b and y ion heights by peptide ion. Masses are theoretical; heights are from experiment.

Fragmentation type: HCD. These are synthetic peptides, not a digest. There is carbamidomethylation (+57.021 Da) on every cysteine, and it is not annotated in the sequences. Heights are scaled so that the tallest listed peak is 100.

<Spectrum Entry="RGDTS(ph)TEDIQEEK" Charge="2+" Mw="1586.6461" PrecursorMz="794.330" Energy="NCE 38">
<x>147.113 214.130 276.155 329.157 405.198 430.204 533.257 646.341 761.368 942.320 1055.404 1183.463</x>
<height>76 12 78 96 44 19 26 45 10 100 29 13</height>
<ann>"y(1)+" "b(2)+" "y(2)+" "b(3)+" "y(3)+" "b(4)+" "y(4)+" "y(5)+" "y(6)+" "b(8)+" "b(9)+" "b(10)+"</ann>
</Spectrum>

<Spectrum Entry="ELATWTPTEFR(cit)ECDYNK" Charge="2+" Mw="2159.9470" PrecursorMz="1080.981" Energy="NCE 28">
<x>147.113 243.134 261.156 314.171 415.219 424.219 539.246 601.298 667.325 699.277 702.346 730.312 780.835 828.319 985.404 1132.473 1261.515 1362.563 1459.616 1560.663</x>
<height>4 36 19 27 37 16 12 16 4 30 16 22 11 50 10 19 3 3 100 37</height>
<ann>"y(1)+" "b(2)+" "y(2)+" "b(3)+" "b(4)+" "y(3)+" "y(4)+" "b(5)+" "b(11)++" "y(5)+" "b(6)+" "y(11)++" "y(12)++" "y(6)+" "y(7)+" "y(8)+" "y(9)+" "y(10)+" "y(11)+" "y(12)+"</ann>
</Spectrum>

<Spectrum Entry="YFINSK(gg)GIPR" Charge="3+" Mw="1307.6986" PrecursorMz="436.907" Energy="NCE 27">
<x>136.589 175.119 272.172 311.139 342.711 385.256 386.227 424.223 442.277 499.791 538.266 573.325 625.298 684.415 771.447 885.490 924.457 998.574</x>
<height>1 6 70 35 5 9 17 3 100 19 3 12 2 8 25 28 2 2</height>
<ann>"y(2)++" "y(1)+" "y(2)+" "b(2)+" "y(5)++" "y(3)+" "y(6)++" "b(3)+" "y(4)+" "y(8)++" "b(4)+" "y(9)++" "b(5)+" "y(5)+" "y(6)+" "y(7)+" "b(7)+" "y(8)+"</ann>
</Spectrum>

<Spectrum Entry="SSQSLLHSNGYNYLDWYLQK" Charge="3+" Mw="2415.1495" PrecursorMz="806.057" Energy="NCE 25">
<x>147.113 175.071 275.171 303.130 388.255 390.162 477.736 483.258 503.246 506.246 551.319 564.790 587.778 616.330 621.811 644.799 703.343 726.331 737.398 753.389 782.873 832.391 840.387 852.425 900.921 933.426 954.464 957.463 965.509 1011.485 1014.005 1057.521 1121.550 1128.572 1174.549 1242.615 1288.592 1451.655 1462.700 1564.739 1663.775 1679.766</x>
<height>12 8 14 3 19 5 1 2 4 4 20 5 5 2 4 23 3 28 37 6 3 2 4 100 9 4 6 9 69 21 7 23 8 31 20 25 22 9 2 2 3 2</height>
<ann>"y(1)+" "b(2)+" "y(2)+" "b(3)+" "y(3)+" "b(4)+" "b(9)++" "y(7)++" "b(5)+" "b(10)++" "y(4)+" "y(8)++" "b(11)++" "b(6)+" "y(9)++" "b(12)++" "y(10)++" "b(13)++" "y(5)+" "b(7)+" "b(14)++" "y(13)++" "b(15)++" "y(6)+" "y(14)++" "b(16)++" "b(9)+" "y(15)++" "y(7)+" "b(10)+" "y(16)++" "y(17)++" "y(18)++" "y(8)+" "b(11)+" "y(9)+" "b(12)+" "b(13)+" "y(11)+" "b(14)+" "y(13)+" "b(15)+"</ann>
</Spectrum>

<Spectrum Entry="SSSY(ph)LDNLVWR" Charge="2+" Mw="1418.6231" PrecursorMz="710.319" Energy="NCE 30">
<x>175.071 175.119 361.198 460.267 505.133 573.351 623.287 687.394 802.421 915.505 960.371 1158.534 1245.566</x>
<height>21 46 72 60 10 21 9 54 84 100 7 46 26</height>
<ann>"b(2)+" "y(1)+" "y(2)+" "y(3)+" "b(4)+" "y(4)+" "y(9)++" "y(5)+" "y(6)+" "y(7)+" "b(8)+" "y(8)+" "y(9)+"</ann>
</Spectrum>

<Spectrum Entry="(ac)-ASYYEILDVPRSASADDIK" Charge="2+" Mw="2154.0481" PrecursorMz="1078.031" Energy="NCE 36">
<x>147.113 201.087 260.197 364.150 375.224 490.251 527.214 579.809 648.320 656.256 769.340 806.389 896.460 1059.543 1158.611 1273.638 1386.722 1499.806 1628.849 1780.839 1895.866</x>
<height>48 14 40 100 8 5 59 8 3 33 10 5 4 32 35 20 23 14 7 3 7</height>
<ann>"y(1)+" "b(2)+" "y(2)+" "b(3)+" "y(3)+" "y(4)+" "b(4)+" "y(11)++" "y(6)+" "b(5)+" "b(6)+" "y(8)+" "y(16)++" "y(10)+" "y(11)+" "y(12)+" "y(13)+" "y(14)+" "y(15)+" "b(16)+" "b(17)+"</ann>
</Spectrum>